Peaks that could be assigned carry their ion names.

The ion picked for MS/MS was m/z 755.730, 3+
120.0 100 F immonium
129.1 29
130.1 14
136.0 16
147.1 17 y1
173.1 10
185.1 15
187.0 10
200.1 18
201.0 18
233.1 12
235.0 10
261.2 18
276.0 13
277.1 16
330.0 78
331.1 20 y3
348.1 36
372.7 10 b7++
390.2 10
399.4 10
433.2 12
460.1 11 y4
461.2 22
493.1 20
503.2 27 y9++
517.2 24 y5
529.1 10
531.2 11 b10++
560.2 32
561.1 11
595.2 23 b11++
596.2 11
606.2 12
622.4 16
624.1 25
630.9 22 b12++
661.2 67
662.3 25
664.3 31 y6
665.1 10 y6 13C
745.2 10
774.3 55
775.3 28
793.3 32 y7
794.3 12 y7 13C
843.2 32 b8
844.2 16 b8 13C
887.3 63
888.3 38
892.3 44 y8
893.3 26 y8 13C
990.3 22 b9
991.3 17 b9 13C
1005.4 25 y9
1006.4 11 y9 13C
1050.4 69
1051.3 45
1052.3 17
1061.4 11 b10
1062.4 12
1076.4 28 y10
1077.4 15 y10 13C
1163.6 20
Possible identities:
  KLGEDNSVFAQALVEFGEALK (99%)
Modified residues: none | Elemental formula: C102H161N25O33

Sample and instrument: The study's record names Drosophila melanogaster and Homo sapiens. The study identifies INTS13 germline variants in families with an oral-facial-digital ciliopathy and tests how they affect Integrator complex assembly. These runs are affinity pull-downs from nuclear extracts of S2 cells expressing tagged wild-type INTS13, the two patient-derived INTS13 variants, or INTS15, compared with control pull-downs, to identify co-purifying Integrator subunits. Experimental condition: strain: S2. Cleavage enzyme: trypsin. Mass spectrometer: Orbitrap Fusion. Fragments were measured at unit resolution, so match them within 0.5 m/z.